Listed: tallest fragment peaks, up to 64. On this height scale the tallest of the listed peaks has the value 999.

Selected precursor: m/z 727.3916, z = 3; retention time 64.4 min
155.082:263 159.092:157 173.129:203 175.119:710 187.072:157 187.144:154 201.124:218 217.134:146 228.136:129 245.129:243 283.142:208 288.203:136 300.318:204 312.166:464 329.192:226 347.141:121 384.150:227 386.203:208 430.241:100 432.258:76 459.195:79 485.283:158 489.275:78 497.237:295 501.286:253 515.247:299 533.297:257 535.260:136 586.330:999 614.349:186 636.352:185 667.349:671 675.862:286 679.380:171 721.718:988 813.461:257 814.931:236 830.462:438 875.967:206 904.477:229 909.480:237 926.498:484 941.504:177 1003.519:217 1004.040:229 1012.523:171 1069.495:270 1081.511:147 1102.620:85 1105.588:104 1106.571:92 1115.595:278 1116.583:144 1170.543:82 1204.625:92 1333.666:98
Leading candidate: GPQIRDLERGVEICIATPGR
ID confidence: 0.99
Other contenders: none
Modified residues: none | Calculated mass: 2179.1532 Da | Precursor error: -0.1 ppm | Explained intensity: 53% | Measured neutral mass: 2179.153 Da
Peak assignments: 721.72 (precursor-NH3^3+) | 175.12 (y1) | 667.35 (b6) | 926.50 (b17^2+) | 312.17 (y3-NH3) | 830.46 (y8) | 675.86 (b12^2+) | 1115.60 (y11) | 155.08 (b2) | 533.30 (b9^2+) | 501.29 (y5) | 909.48 (b8) | 814.93 (y15^2+) | 329.19 (y3) | 1003.52 (b19^2+) | 283.14 (b3) | 875.97 (b16^2+) | 636.35 (y12^2+) | 941.50 (y9-H2O) | 1105.59 (b10-NH3) | 430.24 (y4) | 1333.67 (b12-NH3) | 1204.63 (b11-NH3)

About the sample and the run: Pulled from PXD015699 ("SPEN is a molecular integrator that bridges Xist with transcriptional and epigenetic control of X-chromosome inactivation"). Source species: Mus musculus. Sample conditions: material: nuclear extract; extract: GFP-trap immunoprecipitate. Protease for the digest: trypsin. Instrument = Q Exactive HF-X; fragmentation = HCD.